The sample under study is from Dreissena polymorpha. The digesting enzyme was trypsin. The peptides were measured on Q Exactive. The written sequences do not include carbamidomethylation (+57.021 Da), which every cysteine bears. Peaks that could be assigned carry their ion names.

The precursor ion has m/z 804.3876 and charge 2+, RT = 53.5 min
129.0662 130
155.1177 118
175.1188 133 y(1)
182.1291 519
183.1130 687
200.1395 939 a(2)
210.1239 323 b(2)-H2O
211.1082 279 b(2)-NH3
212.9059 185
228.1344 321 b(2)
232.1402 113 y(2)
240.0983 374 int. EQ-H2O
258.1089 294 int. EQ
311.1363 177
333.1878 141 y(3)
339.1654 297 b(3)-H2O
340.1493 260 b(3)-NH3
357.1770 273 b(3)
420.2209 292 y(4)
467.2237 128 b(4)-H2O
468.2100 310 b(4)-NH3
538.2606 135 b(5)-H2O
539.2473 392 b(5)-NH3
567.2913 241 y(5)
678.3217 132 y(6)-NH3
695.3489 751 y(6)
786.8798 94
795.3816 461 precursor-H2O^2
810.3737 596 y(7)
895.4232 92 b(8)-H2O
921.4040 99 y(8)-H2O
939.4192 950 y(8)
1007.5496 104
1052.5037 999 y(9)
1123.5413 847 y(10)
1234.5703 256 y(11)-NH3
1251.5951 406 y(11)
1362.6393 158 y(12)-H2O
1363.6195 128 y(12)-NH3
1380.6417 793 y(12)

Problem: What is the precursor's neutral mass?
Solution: 1606.761 Da, obtained as 2 × (m/z − 1.00728).

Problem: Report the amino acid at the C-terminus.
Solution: Arginine [R].

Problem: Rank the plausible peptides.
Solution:
1) QVEQALEDQFSTGR	99%

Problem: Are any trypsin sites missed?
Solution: None.

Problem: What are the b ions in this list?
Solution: b2 and b3.